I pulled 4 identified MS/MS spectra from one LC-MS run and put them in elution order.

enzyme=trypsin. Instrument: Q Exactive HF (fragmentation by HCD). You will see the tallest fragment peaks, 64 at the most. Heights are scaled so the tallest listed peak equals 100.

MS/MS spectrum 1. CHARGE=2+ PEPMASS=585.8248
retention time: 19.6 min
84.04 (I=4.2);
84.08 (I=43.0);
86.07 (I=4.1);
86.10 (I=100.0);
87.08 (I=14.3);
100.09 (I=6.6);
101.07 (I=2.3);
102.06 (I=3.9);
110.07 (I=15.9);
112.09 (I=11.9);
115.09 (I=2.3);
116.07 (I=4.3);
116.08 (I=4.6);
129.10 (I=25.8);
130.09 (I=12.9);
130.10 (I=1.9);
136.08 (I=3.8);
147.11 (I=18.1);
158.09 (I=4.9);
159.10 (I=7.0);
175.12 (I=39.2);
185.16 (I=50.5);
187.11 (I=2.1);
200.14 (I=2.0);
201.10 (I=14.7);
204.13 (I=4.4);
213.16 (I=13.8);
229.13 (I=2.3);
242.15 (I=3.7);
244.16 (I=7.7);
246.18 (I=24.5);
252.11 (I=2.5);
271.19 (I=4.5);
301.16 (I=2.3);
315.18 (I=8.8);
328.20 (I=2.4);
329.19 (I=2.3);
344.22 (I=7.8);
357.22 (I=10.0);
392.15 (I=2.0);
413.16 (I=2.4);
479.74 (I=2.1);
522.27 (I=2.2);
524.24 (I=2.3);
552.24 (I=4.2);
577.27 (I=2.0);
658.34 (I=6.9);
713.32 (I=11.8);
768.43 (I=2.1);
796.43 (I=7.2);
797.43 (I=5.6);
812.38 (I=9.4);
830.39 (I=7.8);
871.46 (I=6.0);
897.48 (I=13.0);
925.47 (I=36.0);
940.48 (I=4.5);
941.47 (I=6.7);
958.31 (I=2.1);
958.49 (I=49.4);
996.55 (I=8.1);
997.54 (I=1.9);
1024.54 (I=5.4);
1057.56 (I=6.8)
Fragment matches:
- 147.11: y1 +K
- 246.18: y2 +V
- 658.34: y6
- 871.46: y8 +GR
- 958.49: y9 +S
- 479.74: y9^2+
- 1057.56: y10 +V
- 213.16: b2 +LV
- 357.22: b4 +SG
- 796.43: b8
- 925.47: b9 +E
- 1024.54: b10 +V
- 129.10: y1-18
- 130.09: y1-17
- 797.43: y7-17
- 940.48: y9-18
- 941.47: y9-17
- 185.16: a2
- 768.43: a8
- 897.48: a9
- 996.55: a10
- 187.11: internal VS
- 301.16: internal SGR
- 413.16: internal PGEE
- 84.04: imm E-18
- 84.08: imm K-17
- 86.10: imm L/I
- 102.06: imm E
- 112.09: imm R-17
ID: LVSGRPGEEVK
P(correct): 99%

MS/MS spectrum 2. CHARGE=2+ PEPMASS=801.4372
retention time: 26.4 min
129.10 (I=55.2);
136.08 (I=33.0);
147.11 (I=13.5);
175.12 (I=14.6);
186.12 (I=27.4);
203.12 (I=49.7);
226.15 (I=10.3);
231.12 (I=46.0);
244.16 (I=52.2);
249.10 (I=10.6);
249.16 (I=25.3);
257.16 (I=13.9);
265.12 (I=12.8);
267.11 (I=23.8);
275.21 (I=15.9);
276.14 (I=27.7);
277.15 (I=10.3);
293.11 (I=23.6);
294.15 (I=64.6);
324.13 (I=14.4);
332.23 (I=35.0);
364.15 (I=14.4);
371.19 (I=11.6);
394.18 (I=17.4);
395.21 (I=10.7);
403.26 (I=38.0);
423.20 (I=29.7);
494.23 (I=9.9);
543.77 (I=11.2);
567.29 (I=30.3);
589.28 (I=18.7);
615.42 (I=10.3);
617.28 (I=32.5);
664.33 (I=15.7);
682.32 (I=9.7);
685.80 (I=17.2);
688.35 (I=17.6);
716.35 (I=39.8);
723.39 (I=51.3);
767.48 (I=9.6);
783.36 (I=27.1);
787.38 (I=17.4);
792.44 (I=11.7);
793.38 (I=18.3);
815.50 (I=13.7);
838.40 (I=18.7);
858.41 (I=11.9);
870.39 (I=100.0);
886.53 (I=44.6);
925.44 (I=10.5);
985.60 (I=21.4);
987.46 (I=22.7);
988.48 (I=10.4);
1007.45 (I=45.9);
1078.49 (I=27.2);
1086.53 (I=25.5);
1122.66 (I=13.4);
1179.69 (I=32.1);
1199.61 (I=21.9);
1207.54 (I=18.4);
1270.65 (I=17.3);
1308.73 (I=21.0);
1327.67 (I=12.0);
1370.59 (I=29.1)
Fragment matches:
- 147.11: y1 +K
- 275.21: y2 +K
- 332.23: y3 +G
- 403.26: y4 +A
- 615.42: y6 +VI
- 815.50: y8 +AE
- 886.53: y9 +A
- 985.60: y10 +V
- 1122.66: y11 +H
- 1179.69: y12 +G
- 1308.73: y13 +E
- 723.39: y14^2+ +H
- 294.15: b3 +GVH
- 423.20: b4 +E
- 617.28: b6 +GH
- 716.35: b7 +V
- 787.38: b8 +A
- 987.46: b10 +AE
- 494.23: b10^2+
- 1086.53: b11 +V
- 543.77: b11^2+
- 1199.61: b12 +I
- 1270.65: b13 +A
- 1327.67: b14 +G
- 664.33: b14^2+
- 276.14: b3-18
- 129.10: a2
- 589.28: a6
- 688.35: a7
- 792.44: precursor-18^2+
- 186.12: internal GK
- 249.10: internal HE-18
- 257.16: internal AGK
- 267.11: internal HE
- 324.13: internal HEG
- 371.19: internal VAAE
ID: GVHEGHVAAEVIAGKK
P(correct): 99%

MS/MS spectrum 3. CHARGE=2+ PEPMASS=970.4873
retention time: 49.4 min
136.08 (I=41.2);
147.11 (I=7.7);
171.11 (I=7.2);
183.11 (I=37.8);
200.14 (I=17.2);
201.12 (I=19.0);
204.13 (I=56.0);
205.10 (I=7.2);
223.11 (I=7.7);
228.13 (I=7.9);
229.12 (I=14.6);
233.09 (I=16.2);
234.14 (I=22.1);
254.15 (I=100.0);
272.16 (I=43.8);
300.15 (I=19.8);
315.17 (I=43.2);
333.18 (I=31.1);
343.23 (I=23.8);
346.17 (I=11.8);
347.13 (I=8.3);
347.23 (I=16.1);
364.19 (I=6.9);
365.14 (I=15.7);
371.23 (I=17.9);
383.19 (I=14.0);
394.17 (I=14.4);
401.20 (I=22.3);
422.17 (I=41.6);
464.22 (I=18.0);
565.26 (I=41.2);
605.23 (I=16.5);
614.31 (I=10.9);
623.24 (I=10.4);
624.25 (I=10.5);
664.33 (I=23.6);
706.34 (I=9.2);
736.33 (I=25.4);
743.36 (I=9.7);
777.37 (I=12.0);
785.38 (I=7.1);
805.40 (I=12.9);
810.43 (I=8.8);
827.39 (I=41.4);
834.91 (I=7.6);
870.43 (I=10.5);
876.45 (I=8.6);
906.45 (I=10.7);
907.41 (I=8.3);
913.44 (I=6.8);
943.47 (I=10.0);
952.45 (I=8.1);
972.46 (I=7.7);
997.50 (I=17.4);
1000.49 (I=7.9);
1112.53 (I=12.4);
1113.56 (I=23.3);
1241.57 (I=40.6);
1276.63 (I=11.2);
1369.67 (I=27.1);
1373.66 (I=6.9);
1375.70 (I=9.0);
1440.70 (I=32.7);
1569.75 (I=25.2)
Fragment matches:
- 147.11: y1 +K
- 204.13: y2 +G
- 333.18: y3 +E
- 464.22: y4 +M
- 565.26: y5 +T
- 664.33: y6 +V
- 827.39: y7 +Y
- 997.50: y9 +GI
- 1112.53: y10 +D
- 1241.57: y11 +E
- 1369.67: y12 +K
- 1440.70: y13 +A
- 1569.75: y14 +E
- 785.38: y14^2+
- 834.91: y15^2+ +V
- 870.43: y16^2+ +A
- 201.12: b2 +VT
- 272.16: b3 +A
- 371.23: b4 +V
- 943.47: b9
- 1000.49: b10 +G
- 1276.63: b12 +IY
- 1375.70: b13 +V
- 315.17: y3-18
- 183.11: b2-18
- 254.15: b3-18
- 810.43: b8-18
- 343.23: a4
- 171.11: internal AV
- 200.14: internal AK
- 205.10: internal TM-28
- 229.12: internal VE
- 233.09: internal TM
- 300.15: internal AVE
- 346.17: internal YVT-18
- 364.19: internal YVT
- 401.20: internal TAVE
- 136.08: imm Y
ID: VTAVEAKEDGIYVTMEGK
P(correct): 99%

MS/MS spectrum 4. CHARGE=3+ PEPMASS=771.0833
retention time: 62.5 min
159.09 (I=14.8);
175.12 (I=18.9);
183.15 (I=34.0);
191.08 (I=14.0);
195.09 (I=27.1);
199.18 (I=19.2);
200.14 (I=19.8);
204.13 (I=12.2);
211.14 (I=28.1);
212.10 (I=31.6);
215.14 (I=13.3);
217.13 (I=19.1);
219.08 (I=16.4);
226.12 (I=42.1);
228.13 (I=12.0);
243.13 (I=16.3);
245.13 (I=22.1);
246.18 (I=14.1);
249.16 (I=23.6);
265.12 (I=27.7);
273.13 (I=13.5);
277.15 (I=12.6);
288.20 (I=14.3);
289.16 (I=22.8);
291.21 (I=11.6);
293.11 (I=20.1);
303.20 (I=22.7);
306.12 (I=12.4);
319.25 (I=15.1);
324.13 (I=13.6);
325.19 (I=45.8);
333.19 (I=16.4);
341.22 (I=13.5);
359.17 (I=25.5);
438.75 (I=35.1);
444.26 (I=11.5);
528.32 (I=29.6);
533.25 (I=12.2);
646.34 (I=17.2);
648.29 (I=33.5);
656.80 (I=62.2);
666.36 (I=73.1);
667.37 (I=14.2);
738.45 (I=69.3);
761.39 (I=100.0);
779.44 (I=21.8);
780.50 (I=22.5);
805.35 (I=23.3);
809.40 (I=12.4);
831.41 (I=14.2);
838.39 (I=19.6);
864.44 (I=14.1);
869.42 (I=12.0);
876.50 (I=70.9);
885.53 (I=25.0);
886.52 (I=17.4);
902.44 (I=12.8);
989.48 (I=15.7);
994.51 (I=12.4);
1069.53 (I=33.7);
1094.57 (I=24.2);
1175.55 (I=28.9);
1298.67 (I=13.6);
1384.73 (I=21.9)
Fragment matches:
- 204.13: y2 +GK
- 303.20: y3 +V
- 528.32: y5 +PQ
- 738.45: y7 +PL
- 885.53: y8 +F
- 249.16: b5^2+
- 780.50: b8 +LGI
- 1298.67: b13
ID: KPGLTLGIGC[Carbamidomethyl]ETAQFPLPQVGK
P(correct): 90%